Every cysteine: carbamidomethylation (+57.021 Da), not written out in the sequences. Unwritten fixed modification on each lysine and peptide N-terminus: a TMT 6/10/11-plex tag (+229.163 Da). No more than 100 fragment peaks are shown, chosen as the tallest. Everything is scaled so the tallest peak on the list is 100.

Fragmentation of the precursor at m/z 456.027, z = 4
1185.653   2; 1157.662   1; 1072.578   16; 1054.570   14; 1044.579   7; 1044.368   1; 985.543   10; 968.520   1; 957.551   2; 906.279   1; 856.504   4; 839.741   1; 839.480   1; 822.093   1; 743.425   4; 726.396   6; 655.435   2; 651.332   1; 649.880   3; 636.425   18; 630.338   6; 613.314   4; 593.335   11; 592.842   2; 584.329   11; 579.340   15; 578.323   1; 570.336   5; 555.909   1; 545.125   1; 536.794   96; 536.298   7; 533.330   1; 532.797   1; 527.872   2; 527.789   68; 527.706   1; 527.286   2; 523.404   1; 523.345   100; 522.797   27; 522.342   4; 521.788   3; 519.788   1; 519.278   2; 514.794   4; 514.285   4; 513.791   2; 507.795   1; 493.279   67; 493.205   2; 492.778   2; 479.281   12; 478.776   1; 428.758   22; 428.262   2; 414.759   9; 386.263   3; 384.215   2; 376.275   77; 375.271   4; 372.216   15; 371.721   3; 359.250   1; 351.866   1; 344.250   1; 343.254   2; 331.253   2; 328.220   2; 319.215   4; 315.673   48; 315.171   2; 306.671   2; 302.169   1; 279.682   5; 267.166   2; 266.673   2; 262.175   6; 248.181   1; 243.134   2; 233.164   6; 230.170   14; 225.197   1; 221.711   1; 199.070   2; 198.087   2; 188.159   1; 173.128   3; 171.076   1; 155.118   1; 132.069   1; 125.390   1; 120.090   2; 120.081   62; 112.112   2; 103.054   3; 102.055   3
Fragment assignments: 376.275 y1, 523.345 y2, 262.175 y2++, 636.425 y3, 630.338 b3, 315.673 b3++, 743.425 b4, 372.216 b4++, 856.504 b5, 428.758 b5++, 985.543 b6, 493.279 b6++, 1072.578 b7, 536.794 b7++, 1185.653 b8, 593.335 b8++, 649.880 b9++, 359.250 y1-NH3, 613.314 b3-NH3, 306.671 b3-H2O++, 726.396 b4-NH3, 839.480 b5-NH3, 968.520 b6-NH3, 1054.570 b7-H2O, 527.789 b7-H2O++, 584.329 b8-H2O++, 957.551 a6, 1044.579 a7, 243.134 int(LE), 102.055 immonium E, 120.081 immonium F, 230.170 tag ion
Match: REDILESILFK [confident, 99%]
Modified residues: only the fixed ones
Formula: C78[13C]8H143N17[15N]2O23
Bonds covered: 8 of 10
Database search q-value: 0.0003
Protein: Ataxin 2 (ATXN2, A0A8V1A9A2)
Residues: 127-137
Precursor neutral mass: 1820.079 Da

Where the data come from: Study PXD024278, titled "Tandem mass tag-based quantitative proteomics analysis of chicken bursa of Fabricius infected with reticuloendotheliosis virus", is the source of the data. The analysed material came from Gallus gallus. The sample: strain: specific-pathogen-free chicken; material: bursa of Fabricius; fraction: 5. Cleavage enzyme: trypsin. Fragmentation by HCD; spectra measured on Q Exactive Plus.